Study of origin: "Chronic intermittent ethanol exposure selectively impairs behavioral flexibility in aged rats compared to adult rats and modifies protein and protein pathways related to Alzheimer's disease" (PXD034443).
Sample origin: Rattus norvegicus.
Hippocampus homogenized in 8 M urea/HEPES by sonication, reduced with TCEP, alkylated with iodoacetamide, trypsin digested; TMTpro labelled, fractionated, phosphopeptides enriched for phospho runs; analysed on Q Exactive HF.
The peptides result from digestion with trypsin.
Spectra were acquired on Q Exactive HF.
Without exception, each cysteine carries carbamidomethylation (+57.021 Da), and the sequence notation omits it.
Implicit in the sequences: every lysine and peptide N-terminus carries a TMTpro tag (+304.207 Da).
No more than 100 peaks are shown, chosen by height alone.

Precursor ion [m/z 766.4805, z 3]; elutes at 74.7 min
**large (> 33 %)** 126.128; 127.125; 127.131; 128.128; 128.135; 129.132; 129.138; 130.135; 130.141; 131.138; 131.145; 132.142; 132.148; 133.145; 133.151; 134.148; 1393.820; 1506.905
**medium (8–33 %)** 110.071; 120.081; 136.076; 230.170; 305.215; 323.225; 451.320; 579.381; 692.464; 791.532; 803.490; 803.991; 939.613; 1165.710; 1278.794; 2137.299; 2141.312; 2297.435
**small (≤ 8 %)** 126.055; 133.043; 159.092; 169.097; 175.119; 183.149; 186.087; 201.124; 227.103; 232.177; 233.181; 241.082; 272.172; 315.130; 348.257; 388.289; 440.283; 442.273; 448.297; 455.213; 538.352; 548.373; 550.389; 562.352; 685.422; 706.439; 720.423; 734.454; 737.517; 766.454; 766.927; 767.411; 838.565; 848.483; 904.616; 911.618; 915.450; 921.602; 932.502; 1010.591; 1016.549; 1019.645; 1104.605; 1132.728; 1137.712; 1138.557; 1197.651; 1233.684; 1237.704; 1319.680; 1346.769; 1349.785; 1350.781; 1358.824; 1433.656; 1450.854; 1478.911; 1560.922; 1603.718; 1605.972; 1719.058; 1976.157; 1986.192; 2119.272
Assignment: KTTPELDIVLQK 99%
Modifications: only the fixed ones; Monoisotopic mass: 2296.4188 Da; Bonds covered: 10 of 11; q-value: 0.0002; Observed mass: 2296.420 Da; Order taken from the database: P4-E5
Fragment assignments: b7 = 1393.820 | tag reporter = 128.128 | tag reporter = 129.138 | tag reporter = 127.131 | tag reporter = 126.128 | tag reporter = 127.125 | tag reporter = 129.132 | tag reporter = 131.145 | tag reporter = 130.141 | tag reporter = 133.145 | tag reporter = 131.138 | tag reporter = 128.135 | tag reporter = 132.148 | tag reporter = 132.142 | tag reporter = 130.135 | tag reporter = 133.151 | b8 = 1506.905 | tag reporter = 134.148 | y1 = 451.320 | y3 = 692.464 | y2 = 579.381 | b5 = 1165.710 | b3 = 939.613 | b9^2 = 803.490 | y4 = 791.532 | intact tag = 305.215 | p = 2297.435 | b9^2 iso1 = 803.991 | b6 = 1278.794 | y2-NH3 = 562.352 | b1 = 737.517 | y5 = 904.616 | y9 = 1358.824 | a8 = 1478.911 | y6 = 1019.645 | b2 = 838.565 | b10 = 1719.058 | a3 = 911.618 | a5 = 1137.712 | b3-H2O = 921.602 | internal-PE = 227.103 | b9 = 1605.972 | internal-PELD = 455.213 | y7 = 1132.728 | y11 = 1560.922